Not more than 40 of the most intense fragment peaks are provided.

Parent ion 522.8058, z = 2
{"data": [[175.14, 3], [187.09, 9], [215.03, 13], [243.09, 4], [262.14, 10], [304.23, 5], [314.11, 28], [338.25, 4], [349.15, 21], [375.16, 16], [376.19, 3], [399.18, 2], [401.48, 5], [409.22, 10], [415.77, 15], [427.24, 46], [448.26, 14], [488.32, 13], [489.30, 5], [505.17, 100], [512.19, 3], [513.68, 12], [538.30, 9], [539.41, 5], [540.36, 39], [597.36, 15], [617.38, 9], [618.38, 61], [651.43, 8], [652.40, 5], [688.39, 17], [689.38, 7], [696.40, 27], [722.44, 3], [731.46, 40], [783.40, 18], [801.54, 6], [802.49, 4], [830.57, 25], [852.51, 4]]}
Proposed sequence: DVVIIGVSSR (firm)
Modified residues: none | Explained intensity: 82% | Bond coverage: 8 of 9 | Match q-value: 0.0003 | Precursor neutral mass: 1043.597 Da | Stretches of unproven order: D1-V2
Peak identities:
* 175.14 = y1
* 262.14 = y2
* 349.15 = y3
* 448.26 = y4
* 505.17 = y5
* 618.38 = y6
* 731.46 = y7
* 830.57 = y8
* 415.77 = y8 2+
* 215.03 = b2
* 314.11 = b3
* 427.24 = b4
* 540.36 = b5
* 597.36 = b6
* 696.40 = b7
* 783.40 = b8
* 488.32 = y5-NH3
* 409.22 = b4-H2O
* 852.51 = b9-H2O
* 187.09 = a2
* 399.18 = a4
* 513.68 = p-H2O 2+
* 489.30 = y5-NH3 M+1

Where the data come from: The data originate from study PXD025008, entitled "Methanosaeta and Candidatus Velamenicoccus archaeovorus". Conditions of this sample: run type: fraction series; organism: Methanosaeta and Candidatus Velamenicoccus archaeovorus (enrichment culture); material: cells; medium: methanogenic medium with limonene as carbon source; extract: 10 000 S pellet (10kS cells); fraction: gel slice 10. The proteins were cleaved with trypsin. The measurements used LTQ Orbitrap Velos as the mass spectrometer and CID for fragmentation. Fragment masses are of low resolution, good to about 0.5 m/z.